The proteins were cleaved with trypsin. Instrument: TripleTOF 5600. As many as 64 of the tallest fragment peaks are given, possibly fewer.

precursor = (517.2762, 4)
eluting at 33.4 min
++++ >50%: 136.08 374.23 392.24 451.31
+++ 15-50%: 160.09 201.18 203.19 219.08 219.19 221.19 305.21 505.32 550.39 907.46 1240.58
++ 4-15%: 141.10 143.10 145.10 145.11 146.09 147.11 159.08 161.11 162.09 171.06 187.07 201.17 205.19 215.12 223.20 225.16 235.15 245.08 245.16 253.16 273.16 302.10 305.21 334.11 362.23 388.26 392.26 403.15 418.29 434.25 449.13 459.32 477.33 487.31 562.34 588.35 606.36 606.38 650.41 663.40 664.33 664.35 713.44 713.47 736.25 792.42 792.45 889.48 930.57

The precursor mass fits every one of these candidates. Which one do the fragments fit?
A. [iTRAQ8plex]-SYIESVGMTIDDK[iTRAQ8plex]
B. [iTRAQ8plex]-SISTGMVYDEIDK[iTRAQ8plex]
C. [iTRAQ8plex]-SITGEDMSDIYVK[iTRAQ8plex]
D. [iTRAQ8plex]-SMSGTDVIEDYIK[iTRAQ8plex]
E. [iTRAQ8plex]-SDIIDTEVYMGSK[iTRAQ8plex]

Chosen: C ([iTRAQ8plex]-SITGEDMSDIYVK[iTRAQ8plex]). b and y ions that find a matching peak: 2 for A, 3 for B, 10 for C, 2 for D and 3 for E.

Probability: 0.99
Marked peaks: [(451.31, "y1"), (392.24, "b1"), (136.08, "imm(Y)"), (907.46, "b6"), (505.32, "b2"), (550.39, "y2"), (1240.58, "b9"), (219.08, "internal-MS"), (487.31, "b2-H2O"), (663.40, "b4"), (302.10, "internal-GED"), (187.07, "internal-GE"), (305.21, "cleaved tag"), (477.33, "a2"), (713.44, "y3"), (159.08, "internal-TG"), (334.11, "internal-DMS"), (606.38, "b3"), (449.13, "internal-DMSD"), (792.45, "b5")]